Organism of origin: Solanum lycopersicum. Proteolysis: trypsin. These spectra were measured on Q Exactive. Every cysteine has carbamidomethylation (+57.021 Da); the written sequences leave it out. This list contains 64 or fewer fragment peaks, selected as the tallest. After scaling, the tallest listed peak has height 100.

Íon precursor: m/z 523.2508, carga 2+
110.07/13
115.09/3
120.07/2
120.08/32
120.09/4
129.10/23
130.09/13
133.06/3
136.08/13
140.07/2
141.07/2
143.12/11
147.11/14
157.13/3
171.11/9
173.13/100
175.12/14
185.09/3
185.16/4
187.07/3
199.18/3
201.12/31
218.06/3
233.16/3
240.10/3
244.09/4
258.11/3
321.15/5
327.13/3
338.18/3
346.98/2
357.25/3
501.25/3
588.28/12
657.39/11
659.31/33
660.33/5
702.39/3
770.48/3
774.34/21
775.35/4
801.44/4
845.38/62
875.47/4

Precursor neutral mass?
Computed: 1044.487 Da. Method: (m/z − 1.00728) × 2.

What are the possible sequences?
SLADASYYR
How sure: 99%

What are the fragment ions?
* 136.08 = Imm-Y
* 173.13 = a2
* 175.12 = y1
* 187.07 = internal AD
* 201.12 = b2
* 258.11 = internal ADA
* 321.15 = y2-NH3
* 327.13 = internal YY
* 338.18 = y2
* 501.25 = y3
* 588.28 = y4
* 659.31 = y5
* 774.34 = y6
* 845.38 = y7

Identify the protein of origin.
Band 7 domain-containing protein (A0A3Q7GEL2), residues 293 to 301.

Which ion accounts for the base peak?
The m/z 173.13 peak is a2, meaning the first 2 residues (SL), charge 1+, minus CO.